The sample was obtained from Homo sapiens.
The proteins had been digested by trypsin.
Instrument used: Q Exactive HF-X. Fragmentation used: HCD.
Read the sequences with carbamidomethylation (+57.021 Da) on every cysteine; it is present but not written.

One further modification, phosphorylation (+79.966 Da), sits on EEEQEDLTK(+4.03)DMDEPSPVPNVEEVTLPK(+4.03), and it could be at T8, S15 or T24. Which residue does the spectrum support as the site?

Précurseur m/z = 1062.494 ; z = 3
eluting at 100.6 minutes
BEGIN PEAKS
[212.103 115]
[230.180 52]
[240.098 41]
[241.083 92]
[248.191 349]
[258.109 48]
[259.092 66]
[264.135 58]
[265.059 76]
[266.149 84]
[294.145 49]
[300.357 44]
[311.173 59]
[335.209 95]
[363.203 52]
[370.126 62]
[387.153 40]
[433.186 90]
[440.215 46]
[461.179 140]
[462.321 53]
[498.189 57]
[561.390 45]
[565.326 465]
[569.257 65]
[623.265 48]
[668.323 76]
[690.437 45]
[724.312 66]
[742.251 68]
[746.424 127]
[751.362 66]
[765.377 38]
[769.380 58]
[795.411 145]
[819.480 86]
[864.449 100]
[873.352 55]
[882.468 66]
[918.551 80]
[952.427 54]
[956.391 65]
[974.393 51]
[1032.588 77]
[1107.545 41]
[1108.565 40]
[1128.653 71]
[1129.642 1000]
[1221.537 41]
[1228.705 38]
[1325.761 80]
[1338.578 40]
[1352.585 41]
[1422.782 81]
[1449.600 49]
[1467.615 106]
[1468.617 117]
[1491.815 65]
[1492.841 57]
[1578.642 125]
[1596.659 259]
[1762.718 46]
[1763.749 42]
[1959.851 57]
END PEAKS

Agreement with y14^2 at 795.411, b12 at 1467.615 and b13 at 1596.659 is found for S15 but not for T8. What is seen for y10^2 at 565.326, y7 at 819.480 and y10 at 1129.642 fits S15 and does not fit T24. Site = S15; peptide = EEEQEDLTK(+4.03)DMDEPS(+79.97)PVPNVEEVTLPK(+4.03).

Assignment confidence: 99%
Interpreted peaks: 212.103: PN internal, 230.180: y2-H2O, 240.098: EQ-H2O internal, 241.083: b2-H2O, 248.191: y2, 258.109: EQ internal, 259.092: b2, 265.059: PS(+79.97) internal, 311.173: VPN internal, 370.126: b3-H2O, 387.153: EEQ internal, 440.215: PNVE internal, 461.179: PS(+79.97)PV internal, 462.321: y4, 498.189: b4-H2O, 561.390: y5, 565.326: y10^2, 569.257: PNVEE internal, 668.323: PNVEEV internal, 690.437: y6, 742.251: b6-H2O, 746.424: y14-H3PO4^2, 795.411: y14^2, 819.480: y7, 873.352: b7, 918.551: y8, 956.391: b8-H2O, 974.393: b8, 1032.588: y9, 1129.642: y10, 1221.537: b10, 1228.705: y11, 1325.761: y12, 1352.585: b11, 1449.600: b12-H2O, 1467.615: b12, 1468.617: b12 isotope, 1491.815: y14-H3PO4, 1578.642: b13-H2O, 1596.659: b13, 1762.718: b15-H3PO4